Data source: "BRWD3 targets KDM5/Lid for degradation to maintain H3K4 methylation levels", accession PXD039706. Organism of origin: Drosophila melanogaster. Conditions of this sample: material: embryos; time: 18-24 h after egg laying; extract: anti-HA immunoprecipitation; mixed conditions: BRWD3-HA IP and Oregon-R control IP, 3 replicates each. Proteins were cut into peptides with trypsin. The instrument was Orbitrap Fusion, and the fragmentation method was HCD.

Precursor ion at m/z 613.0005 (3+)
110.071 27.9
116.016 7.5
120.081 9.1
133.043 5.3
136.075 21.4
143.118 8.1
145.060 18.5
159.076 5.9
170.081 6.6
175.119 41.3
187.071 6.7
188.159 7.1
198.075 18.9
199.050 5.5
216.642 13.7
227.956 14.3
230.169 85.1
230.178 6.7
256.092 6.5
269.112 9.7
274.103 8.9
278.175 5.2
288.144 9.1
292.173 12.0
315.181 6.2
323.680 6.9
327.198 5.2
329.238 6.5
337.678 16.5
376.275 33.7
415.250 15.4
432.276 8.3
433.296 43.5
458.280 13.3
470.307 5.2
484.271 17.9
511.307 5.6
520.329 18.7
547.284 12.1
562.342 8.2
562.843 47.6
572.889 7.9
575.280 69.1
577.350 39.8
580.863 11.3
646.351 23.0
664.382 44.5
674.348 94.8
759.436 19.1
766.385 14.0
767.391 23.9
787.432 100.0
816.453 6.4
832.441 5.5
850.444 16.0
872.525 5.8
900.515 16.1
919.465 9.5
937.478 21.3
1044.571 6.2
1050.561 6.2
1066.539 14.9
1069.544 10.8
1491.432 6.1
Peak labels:
* 376.275 = y1 +K(tmt)
* 433.296 = y2 +G
* 520.329 = y3 +S
* 577.350 = y4 +G
* 664.382 = y5 +S
* 850.444 = y7 +GE
* 937.478 = y8 +S
* 1050.561 = y9 +I
* 415.250 = b2 +(tmt)-GQ
* 575.280 = b3 +C(cam)
* 674.348 = b4 +V
* 787.432 = b5 +L
* 900.515 = b6 +I
* 1044.571 = b8 +SG
* 832.441 = y7-H2O
* 919.465 = y8-H2O
* 767.391 = y13-NH3^2+
* 547.284 = a3
* 646.351 = a4
* 759.436 = a5
* 872.525 = a6
* 145.060 = SG internal
* 159.076 = GE-CO internal
* 187.071 = GE internal
* 256.092 = SGE-H2O internal
* 274.103 = SGE internal
* 133.043 = immonium C(cam)
* 230.169 = whole tag
Rank 1: (tmt)-GQC(cam)VLISGESGSGK(tmt)
ID confidence: 99%
Modifications: a TMT 6/10/11-plex tag on the N-terminus, carbamidomethylation on C3 and a TMT 6/10/11-plex tag on K14 | Bonds covered: 12 of 13 | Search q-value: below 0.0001